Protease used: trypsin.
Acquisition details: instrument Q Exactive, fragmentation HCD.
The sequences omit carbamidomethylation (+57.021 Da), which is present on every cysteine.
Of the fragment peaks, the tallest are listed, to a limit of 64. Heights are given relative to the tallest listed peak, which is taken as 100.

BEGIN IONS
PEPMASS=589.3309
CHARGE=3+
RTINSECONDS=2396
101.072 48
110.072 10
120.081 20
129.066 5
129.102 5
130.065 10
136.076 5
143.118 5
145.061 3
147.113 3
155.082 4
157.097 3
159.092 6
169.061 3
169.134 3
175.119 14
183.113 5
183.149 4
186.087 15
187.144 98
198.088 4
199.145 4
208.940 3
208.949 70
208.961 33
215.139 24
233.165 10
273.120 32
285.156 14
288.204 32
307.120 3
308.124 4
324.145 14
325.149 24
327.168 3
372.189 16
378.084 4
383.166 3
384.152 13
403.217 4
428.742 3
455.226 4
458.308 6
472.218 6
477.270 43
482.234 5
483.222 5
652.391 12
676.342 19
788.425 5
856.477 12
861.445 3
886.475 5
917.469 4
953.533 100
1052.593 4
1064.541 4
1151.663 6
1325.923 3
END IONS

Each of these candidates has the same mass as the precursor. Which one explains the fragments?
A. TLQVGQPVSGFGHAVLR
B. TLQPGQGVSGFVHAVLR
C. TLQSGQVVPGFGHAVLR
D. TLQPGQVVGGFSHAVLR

Choice C, TLQSGQVVPGFGHAVLR. Count the b and y ions that match: 7 for A, 4 for B, 11 for C and 5 for D.

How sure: confident, 99%
Fragment assignments:
  101.072 immonium Q
  110.072 immonium H
  120.081 immonium F
  145.061 int SG
  155.082 int PG
  175.119 y1
  186.087 int GQ
  187.144 a2
  199.145 int VV
  215.139 b2
  273.120 int QSG
  285.156 int GQV
  288.204 y2
  372.189 int SGQV
  428.742 y8 2+
  458.308 y4
  477.270 y9 2+
  652.391 y6
  856.477 y8
  953.533 y9
  1052.593 y10
  1151.663 y11